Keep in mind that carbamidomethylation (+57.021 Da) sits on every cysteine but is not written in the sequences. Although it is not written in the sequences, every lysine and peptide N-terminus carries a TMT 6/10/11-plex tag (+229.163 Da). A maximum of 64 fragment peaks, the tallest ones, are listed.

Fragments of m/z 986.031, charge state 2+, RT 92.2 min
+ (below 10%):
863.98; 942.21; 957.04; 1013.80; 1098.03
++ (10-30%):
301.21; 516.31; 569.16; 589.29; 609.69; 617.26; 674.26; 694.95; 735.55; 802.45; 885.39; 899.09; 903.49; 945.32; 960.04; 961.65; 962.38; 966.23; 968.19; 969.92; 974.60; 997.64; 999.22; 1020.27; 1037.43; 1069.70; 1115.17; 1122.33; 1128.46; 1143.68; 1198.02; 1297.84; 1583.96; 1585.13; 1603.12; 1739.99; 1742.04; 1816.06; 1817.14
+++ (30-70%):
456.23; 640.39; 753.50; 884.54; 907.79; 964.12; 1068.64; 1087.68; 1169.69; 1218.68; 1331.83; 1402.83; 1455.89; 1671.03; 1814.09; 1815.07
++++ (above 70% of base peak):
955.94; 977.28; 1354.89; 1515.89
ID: ASQTGQTALMLAISHGR (0.99)
Modified residues: only the fixed ones
Calculated mass: 1970.0570 Da
Protein match: KN motif and ankyrin repeat domain-containing protein 3 (KANK3, Q6NY19)
Species: Homo sapiens
Measured neutral mass: 1970.047 Da
Order not fixed by the main ion series: S14-H15
Matched peaks: 301.21 -> b1 | 456.23 -> y4 | 516.31 -> b3 | 617.26 -> b4 | 640.39 -> y6 | 735.55 -> y7-18 | 753.50 -> y7 | 802.45 -> b6 | 884.54 -> y8 | 885.39 -> y8 13C | 899.09 -> b16^2+ | 903.49 -> b7 | 974.60 -> b8 | 977.28 -> parent-18^2+ | 997.64 -> y9 | 1068.64 -> y10 | 1069.70 -> y10 13C | 1087.68 -> b9 | 1169.69 -> y11 | 1218.68 -> b10 | 1297.84 -> y12 | 1331.83 -> b11 | 1354.89 -> y13 | 1402.83 -> b12 | 1455.89 -> y14 | 1515.89 -> b13 | 1583.96 -> y15 | 1585.13 -> y15 13C | 1671.03 -> y16 | 1739.99 -> b15

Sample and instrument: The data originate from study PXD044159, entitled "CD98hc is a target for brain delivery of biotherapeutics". The sample under study is from Homo sapiens. The protease here was trypsin. Acquisition details: instrument Orbitrap Fusion, fragmentation CID. The fragment scans are low resolution (about ±0.5 m/z).